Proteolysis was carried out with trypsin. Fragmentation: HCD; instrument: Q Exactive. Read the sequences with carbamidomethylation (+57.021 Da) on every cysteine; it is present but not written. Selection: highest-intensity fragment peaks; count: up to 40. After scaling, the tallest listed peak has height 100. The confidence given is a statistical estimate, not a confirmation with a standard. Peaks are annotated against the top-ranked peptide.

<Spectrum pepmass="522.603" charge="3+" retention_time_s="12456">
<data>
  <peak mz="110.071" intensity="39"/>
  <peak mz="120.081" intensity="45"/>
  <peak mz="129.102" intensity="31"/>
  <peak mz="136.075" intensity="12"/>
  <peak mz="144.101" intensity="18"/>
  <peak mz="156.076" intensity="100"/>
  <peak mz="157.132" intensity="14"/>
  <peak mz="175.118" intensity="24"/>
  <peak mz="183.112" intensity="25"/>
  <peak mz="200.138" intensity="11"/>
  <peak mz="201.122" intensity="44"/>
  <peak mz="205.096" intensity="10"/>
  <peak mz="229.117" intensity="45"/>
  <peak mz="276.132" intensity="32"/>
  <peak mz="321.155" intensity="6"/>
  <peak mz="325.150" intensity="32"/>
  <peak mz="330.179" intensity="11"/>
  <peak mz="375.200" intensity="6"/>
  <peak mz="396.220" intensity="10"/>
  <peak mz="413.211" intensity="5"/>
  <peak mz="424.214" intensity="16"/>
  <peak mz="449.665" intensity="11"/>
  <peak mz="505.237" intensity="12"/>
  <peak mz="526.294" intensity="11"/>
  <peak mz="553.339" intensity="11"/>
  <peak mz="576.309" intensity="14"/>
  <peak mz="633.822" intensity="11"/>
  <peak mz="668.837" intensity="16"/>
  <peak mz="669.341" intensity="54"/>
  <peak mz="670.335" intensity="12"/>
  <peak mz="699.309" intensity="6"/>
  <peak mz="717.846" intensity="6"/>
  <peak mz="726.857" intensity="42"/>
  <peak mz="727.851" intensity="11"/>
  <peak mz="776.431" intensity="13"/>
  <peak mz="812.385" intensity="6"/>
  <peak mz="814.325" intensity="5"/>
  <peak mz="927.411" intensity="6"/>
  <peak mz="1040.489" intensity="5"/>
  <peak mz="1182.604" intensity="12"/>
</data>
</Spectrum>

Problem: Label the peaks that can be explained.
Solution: y1 = 156.076; y11^2+ = 669.341; b2 = 229.117; imm. F = 120.081; a2 = 201.122; y12^2+ = 726.857; imm. H = 110.071; y9^2+ = 576.309; y6 = 776.431; y10^2+ = 633.822; y4 = 526.294; y12-H2O^2+ = 717.846; b8 = 927.411; b9 = 1040.489; y3 = 413.211

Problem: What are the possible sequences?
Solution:
  LDADDFLHIIEKH (99%)

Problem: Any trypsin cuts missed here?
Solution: After K12; 1 in total.

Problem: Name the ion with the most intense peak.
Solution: mz=156.076; ion=y1; description=the last residue (H), charge 1+

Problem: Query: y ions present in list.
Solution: y1, y3, y4, y6, y9, y10, y11 and y12.

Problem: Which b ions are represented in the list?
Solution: b2, b8 and b9.